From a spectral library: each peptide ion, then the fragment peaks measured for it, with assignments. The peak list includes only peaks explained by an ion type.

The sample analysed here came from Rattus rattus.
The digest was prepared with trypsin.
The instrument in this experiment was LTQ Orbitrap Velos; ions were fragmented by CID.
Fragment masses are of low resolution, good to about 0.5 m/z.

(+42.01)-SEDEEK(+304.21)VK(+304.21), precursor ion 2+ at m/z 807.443
- (451.35 100) y(1)
- (1163.61 63) b(7)
- (550.40 47) y(2)
- (1064.55 40) b(6)
- (620.83 39) y(5)²⁺
- (678.62 34) y(6)²⁺
- (1164.58 34) b(7) iso1
- (612.03 30) y(5)-H2O²⁺
- (1065.62 16) b(6) iso1
- (1135.69 12) a(7)
- (556.32 11) y(4)²⁺
- (452.38 10) y(1) iso1
- (982.84 8) y(3)
- (1046.55 8) b(6)-H2O
- (551.33 7) y(2) iso1
- (374.24 7) b(3)
Probability correct: 99%

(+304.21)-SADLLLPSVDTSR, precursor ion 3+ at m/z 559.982
- (761.46 100) y(7)
- (804.54 48) b(5)
- (381.40 47) y(7)²⁺
- (459.49 43) b(6)²⁺
- (762.44 29) y(7) iso1
- (402.92 28) b(5)²⁺
- (917.64 28) b(6)
- (691.46 16) b(4)
- (805.53 13) b(5) iso1
- (918.63 10) b(6) iso1
- (743.44 9) b(12)-H2O²⁺ or y(7)-H2O
- (437.75 8) y(8)²⁺
- (478.27 7) y(4)
- (664.38 6) y(6)
- (372.38 6) y(7)-H2O²⁺
- (577.30 5) y(5)
- (592.03 4) b(9)-H2O²⁺
- (874.53 4) y(8)
- (692.46 4) b(4) iso1
- (363.32 2) y(3)
- (709.18 2) b(11)²⁺
- (875.54 1) y(8) iso1
- (479.36 1) y(4) iso1
- (665.38 1) y(6) iso1
Probability correct: 99%

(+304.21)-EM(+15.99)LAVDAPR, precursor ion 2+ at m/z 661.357
- (343.31 100) y(3)
- (979.56 63) b(6)
- (980.56 28) b(6) iso1
- (434.32 27) b(1)
- (888.49 9) y(8)
- (741.48 8) y(7)
Probability correct: 99%